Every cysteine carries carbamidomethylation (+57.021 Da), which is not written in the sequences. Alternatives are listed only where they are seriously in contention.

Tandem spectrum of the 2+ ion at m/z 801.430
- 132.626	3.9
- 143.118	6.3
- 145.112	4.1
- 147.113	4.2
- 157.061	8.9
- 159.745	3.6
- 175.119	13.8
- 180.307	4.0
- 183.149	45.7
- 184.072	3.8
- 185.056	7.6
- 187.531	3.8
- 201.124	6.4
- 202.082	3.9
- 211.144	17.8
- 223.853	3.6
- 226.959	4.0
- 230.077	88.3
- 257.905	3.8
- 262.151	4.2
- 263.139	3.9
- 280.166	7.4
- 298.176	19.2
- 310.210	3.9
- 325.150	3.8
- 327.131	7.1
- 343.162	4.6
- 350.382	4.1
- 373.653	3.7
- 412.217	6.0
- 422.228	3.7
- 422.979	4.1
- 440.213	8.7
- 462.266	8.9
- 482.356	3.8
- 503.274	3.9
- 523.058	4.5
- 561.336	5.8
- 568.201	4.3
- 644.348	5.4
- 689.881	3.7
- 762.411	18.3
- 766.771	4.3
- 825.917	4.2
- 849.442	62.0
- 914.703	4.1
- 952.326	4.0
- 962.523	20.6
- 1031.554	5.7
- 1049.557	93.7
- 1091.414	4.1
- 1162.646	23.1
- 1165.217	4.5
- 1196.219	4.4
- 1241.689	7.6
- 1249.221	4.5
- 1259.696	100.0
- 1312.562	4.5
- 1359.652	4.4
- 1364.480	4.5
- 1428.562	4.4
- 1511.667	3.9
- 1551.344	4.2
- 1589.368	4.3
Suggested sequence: NN[Deamidated]LPISISSNVSISR 0.75 or N[Deamidated]NLPISISSNVSISR 0.25
The fragments leave the site open.
Protein match: Titin (TTN, Q8WZ42)
Residues: 34097-34111
Species: Homo sapiens
Observed mass: 1600.845 Da
Marked peaks (first sequence):
- 132.626	3.9 unassigned
- 143.118	6.3 unassigned
- 145.112	4.1 unassigned
- 147.113	4.2 unassigned
- 157.061	8.9 unassigned
- 159.745	3.6 unassigned
- 175.119	13.8 y(1)
- 180.307	4.0 unassigned
- 183.149	45.7 int. LP-CO
- 184.072	3.8 unassigned
- 185.056	7.6 unassigned
- 187.531	3.8 unassigned
- 201.124	6.4 int. IS
- 202.082	3.9 a(2)
- 211.144	17.8 int. LP
- 223.853	3.6 unassigned
- 226.959	4.0 unassigned
- 230.077	88.3 b(2)
- 257.905	3.8 unassigned
- 262.151	4.2 y(2)
- 263.139	3.9 unassigned
- 280.166	7.4 int. PIS-H2O
- 298.176	19.2 int. PIS
- 310.210	3.9 unassigned
- 325.150	3.8 b(3)-H2O
- 327.131	7.1 unassigned
- 343.162	4.6 b(3)
- 350.382	4.1 unassigned
- 373.653	3.7 unassigned
- 412.217	6.0 a(4)
- 422.228	3.7 unassigned
- 422.979	4.1 unassigned
- 440.213	8.7 b(4)
- 462.266	8.9 y(4)
- 482.356	3.8 unassigned
- 503.274	3.9 unassigned
- 523.058	4.5 unassigned
- 561.336	5.8 y(5)
- 568.201	4.3 unassigned
- 644.348	5.4 unassigned
- 689.881	3.7 unassigned
- 762.411	18.3 y(7)
- 766.771	4.3 unassigned
- 825.917	4.2 unassigned
- 849.442	62.0 y(8)
- 914.703	4.1 unassigned
- 952.326	4.0 unassigned
- 962.523	20.6 y(9)
- 1031.554	5.7 y(10)-H2O
- 1049.557	93.7 y(10)
- 1091.414	4.1 unassigned
- 1162.646	23.1 y(11)
- 1165.217	4.5 unassigned
- 1196.219	4.4 unassigned
- 1241.689	7.6 y(12)-H2O
- 1249.221	4.5 unassigned
- 1259.696	100.0 y(12)
- 1312.562	4.5 unassigned
- 1359.652	4.4 unassigned
- 1364.480	4.5 unassigned
- 1428.562	4.4 unassigned
- 1511.667	3.9 unassigned
- 1551.344	4.2 unassigned
- 1589.368	4.3 unassigned

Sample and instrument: Material from Homo sapiens was analysed. Sample details: clinical group: histologically normal; time: adult; material: heart; extract: basic reversed-phase peptide fractionation; method: basic reversed-phase fractionation, LTQ Orbitrap Elite; fraction: 20. The protein sample was treated with trypsin for digestion. Fragmentation was done with HCD.